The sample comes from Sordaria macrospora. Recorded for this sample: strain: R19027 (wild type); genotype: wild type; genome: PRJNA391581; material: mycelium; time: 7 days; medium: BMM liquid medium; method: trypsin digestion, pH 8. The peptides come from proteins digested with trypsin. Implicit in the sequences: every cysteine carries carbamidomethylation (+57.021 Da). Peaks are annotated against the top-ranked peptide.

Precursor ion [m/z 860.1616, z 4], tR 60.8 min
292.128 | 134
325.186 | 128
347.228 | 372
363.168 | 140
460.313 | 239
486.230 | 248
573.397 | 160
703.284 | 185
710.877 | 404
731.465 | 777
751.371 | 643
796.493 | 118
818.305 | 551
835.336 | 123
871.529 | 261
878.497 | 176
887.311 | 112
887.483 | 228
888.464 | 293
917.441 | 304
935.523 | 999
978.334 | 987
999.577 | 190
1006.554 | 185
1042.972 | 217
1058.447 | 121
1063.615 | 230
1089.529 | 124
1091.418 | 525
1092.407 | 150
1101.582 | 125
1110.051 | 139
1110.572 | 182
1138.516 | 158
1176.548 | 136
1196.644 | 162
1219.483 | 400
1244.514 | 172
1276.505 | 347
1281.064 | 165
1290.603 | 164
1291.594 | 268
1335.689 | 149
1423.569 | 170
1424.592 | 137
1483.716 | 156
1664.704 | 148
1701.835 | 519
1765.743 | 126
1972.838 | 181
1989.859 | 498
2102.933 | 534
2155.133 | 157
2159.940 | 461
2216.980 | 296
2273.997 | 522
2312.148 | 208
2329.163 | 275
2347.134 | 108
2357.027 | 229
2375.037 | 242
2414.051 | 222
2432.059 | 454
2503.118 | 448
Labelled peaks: 347.228 is y3 | 460.313 is y4 | 573.397 is y5 | 731.465 is y7 | 878.497 is y8 | 935.523 is y9 | 1006.554 is y10 | 1335.689 is y15 | 486.230 is b4 | 703.284 is b6 | 818.305 is b7 | 978.334 is b8 | 1091.418 is b9 | 1219.483 is b10 | 1276.505 is b11 | 1423.569 is b12 | 1664.704 is b14 | 1765.743 is b15 | 1989.859 is b17 | 2102.933 is b18 | 2159.940 is b19 | 2216.980 is b20 | 2273.997 is b21 | 2375.037 is b22 | 2432.059 is b23 | 2503.118 is b24 | 871.529 is y9-CH4SO | 999.577 is y11-CH4SO | 2155.133 is y23-CH4SO | 2329.163 is y24-H2O | 1972.838 is b17-NH3 | 1042.972 is b18-H2O^2 | 2357.027 is b22-H2O | 2414.051 is b23-H2O | 1424.592 is b28-NH3^2
Best match: REAEGCDCLQGFQITHSLGGGTGAGM[Oxidation]GTLLISK
Confidence in the match: firm
Modified residues: oxidation on M26; Formula: C142H233N43O50S3; Intensity explained: 67%; Bonds covered: 23 of 32; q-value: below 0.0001